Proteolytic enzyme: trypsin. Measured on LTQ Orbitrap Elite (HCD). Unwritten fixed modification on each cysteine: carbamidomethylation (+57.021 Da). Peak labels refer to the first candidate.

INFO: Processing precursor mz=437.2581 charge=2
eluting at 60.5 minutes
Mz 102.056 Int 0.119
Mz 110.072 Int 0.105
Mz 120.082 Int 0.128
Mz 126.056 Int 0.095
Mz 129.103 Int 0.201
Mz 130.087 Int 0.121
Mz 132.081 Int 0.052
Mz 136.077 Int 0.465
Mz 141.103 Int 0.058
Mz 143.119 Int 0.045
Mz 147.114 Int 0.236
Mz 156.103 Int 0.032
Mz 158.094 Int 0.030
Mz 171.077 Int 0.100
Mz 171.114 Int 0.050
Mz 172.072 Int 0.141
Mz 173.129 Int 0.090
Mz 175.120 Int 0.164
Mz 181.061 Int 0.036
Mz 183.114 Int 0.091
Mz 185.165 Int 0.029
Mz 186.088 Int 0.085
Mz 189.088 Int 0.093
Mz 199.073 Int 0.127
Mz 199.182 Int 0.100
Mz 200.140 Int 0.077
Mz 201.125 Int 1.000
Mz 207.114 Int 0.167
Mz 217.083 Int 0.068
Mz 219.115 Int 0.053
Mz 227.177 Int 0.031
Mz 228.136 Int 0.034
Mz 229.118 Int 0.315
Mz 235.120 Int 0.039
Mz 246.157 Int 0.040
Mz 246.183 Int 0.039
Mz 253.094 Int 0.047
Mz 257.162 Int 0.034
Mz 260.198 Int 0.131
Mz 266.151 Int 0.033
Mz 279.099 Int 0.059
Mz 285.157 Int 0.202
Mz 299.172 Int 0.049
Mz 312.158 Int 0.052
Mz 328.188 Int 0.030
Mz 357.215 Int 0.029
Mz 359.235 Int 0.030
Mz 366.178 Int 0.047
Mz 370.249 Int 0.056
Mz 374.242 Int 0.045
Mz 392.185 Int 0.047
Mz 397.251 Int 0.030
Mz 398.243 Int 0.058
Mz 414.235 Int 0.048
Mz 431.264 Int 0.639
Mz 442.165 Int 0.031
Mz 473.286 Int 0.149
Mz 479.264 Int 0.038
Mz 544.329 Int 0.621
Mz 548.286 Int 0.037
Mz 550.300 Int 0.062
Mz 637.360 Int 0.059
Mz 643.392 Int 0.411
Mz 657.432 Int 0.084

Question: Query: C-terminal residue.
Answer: Lysine (K)

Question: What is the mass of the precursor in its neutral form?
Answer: (m/z − 1.00728) × 2 = 872.502 Da.

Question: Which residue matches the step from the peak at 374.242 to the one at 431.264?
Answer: Observed 57.022, residue mass 57.021, matched to glycine (G).

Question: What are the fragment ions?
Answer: 147.114 (y1 +K); 260.198 (y2 +L); 374.242 (y3 +N); 431.264 (y4 +G); 657.432 (y6 +LI); 217.083 (b2 +ES); 129.103 (y1-H2O); 130.087 (y1-NH3); 357.215 (y3-NH3); 414.235 (y4-NH3); 199.073 (b2-H2O); 312.158 (b3-H2O); 102.056 (a1); 189.088 (a2); 285.157 (int(IGN)); 398.243 (int(LIGN))

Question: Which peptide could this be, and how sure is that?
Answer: ESLIGNLK
Confidence: near certain, 98%

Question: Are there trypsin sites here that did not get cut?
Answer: Count: 0.

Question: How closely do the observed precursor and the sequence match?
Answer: Since the calculated m/z is 437.2556, the error works out to +5.6 ppm.

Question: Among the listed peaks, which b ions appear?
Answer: b2.

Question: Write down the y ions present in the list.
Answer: y1, y2, y3, y4 and y6.